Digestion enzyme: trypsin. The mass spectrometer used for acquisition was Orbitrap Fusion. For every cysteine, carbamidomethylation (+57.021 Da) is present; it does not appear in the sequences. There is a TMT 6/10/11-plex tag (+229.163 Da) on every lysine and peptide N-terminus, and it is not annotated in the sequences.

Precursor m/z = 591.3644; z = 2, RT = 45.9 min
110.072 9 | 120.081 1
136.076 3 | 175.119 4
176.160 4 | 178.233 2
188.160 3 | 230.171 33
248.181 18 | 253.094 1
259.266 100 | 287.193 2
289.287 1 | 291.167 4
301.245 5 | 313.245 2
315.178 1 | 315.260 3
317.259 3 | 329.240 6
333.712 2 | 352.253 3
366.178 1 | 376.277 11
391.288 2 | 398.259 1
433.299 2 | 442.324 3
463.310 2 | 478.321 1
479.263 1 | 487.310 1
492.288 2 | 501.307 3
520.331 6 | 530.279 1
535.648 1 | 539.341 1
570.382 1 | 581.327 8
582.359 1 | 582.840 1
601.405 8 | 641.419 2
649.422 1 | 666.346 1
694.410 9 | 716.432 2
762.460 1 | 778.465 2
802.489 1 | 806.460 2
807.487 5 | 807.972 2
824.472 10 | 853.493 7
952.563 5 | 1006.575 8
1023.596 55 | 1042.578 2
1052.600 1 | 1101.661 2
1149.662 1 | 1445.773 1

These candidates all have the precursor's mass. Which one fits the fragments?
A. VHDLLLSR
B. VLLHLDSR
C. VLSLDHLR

Best fit: A
b and y ion matches: 7 for A, 4 for B and 4 for C.

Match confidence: confident
Explained peaks: 230.171 = tag ion; 694.410 = b4; 110.072 = imm H; 581.327 = b3; 601.405 = y5; 853.493 = y7; 329.240 = b1; 301.245 = a1; 175.119 = y1; 716.432 = y6; 582.359 = precursor-H2O++